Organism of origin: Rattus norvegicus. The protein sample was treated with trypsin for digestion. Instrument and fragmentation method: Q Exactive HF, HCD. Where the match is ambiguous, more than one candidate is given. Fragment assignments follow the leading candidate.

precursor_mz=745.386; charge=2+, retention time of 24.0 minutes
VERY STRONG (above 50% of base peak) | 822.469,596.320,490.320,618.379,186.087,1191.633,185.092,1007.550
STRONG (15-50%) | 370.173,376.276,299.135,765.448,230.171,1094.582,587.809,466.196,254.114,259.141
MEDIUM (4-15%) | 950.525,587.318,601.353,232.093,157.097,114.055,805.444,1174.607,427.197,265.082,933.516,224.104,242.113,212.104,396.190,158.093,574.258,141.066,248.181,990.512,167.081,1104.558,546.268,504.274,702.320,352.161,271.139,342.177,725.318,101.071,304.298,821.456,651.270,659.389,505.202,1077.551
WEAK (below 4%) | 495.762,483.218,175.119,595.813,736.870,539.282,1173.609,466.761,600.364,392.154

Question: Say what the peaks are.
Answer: [(101.071, "imm(Q)"), (114.055, "b1"), (157.097, "a2"), (158.093, "int. AN-CO"), (167.081, "b2-H2O"), (185.092, "b2"), (186.087, "int. AN"), (212.104, "int. NP"), (224.104, "int. PSG-H2O"), (230.171, "whole tag"), (242.113, "int. PSG"), (271.139, "a3"), (299.135, "b3"), (370.173, "int. ANPS"), (376.276, "y1"), (396.190, "b4"), (427.197, "int. PSGQG"), (466.196, "b5-NH3"), (483.218, "b5"), (490.320, "y2"), (495.762, "y7-NH3²⁺"), (504.274, "y7²⁺"), (539.282, "y8-NH3²⁺"), (587.318, "y9-H2O²⁺"), (587.809, "y9-NH3²⁺"), (596.320, "y9²⁺"), (600.364, "y3-H2O"), (601.353, "y3-NH3"), (618.379, "y3"), (651.270, "b7-NH3"), (725.318, "b8"), (736.870, "parent-NH3²⁺"), (765.448, "y4"), (805.444, "y5-NH3"), (822.469, "y5"), (950.525, "y6"), (1007.550, "y7"), (1077.551, "y8-NH3"), (1094.582, "y8"), (1174.607, "y9-NH3"), (1191.633, "y9")]

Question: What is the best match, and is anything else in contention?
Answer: (+42.01)-AANPSGQGFQNK(+229.16)
ID confidence: very high, 99%

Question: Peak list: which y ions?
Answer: y1, y2, y3, y4, y5, y6, y7, y8 and y9.

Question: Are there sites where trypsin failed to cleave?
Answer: No missed sites.

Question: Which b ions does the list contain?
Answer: b1, b2, b3, b4, b5 and b8.

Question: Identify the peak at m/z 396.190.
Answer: m/z 396.190 is labelled b4, which refers to the first 4 residues (AANP), charge 1+.